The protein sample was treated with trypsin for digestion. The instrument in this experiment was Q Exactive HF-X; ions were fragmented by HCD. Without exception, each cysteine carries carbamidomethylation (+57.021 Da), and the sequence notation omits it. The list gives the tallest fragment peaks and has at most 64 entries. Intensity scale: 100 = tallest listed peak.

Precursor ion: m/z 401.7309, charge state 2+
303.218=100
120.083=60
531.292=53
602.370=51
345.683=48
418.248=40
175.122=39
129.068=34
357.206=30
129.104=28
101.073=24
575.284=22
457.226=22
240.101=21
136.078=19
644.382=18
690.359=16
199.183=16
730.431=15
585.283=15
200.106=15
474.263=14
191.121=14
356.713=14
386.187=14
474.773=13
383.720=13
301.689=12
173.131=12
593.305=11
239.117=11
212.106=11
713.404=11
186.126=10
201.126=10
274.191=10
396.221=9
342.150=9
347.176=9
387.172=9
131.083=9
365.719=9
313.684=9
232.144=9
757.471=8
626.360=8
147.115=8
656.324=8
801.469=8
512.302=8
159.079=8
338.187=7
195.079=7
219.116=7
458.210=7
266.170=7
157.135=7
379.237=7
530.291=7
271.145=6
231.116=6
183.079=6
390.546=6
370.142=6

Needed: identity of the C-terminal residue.
R, arginine.

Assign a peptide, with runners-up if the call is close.
ASLGAEVR (highly likely, 95%)

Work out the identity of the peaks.
131.083 is a2, 159.079 is b2, 175.122 is y1, 274.191 is y2, 313.684 is y6-H2O^2, 357.206 is y7-H2O^2, 531.292 is y5, 644.382 is y6, 713.404 is y7-H2O
Probably co-isolated: QQFAQAIDKR (3+), giving 303.218 is y2, 418.248 is y3, 602.370 is y5, 730.431 is y6, 801.469 is y7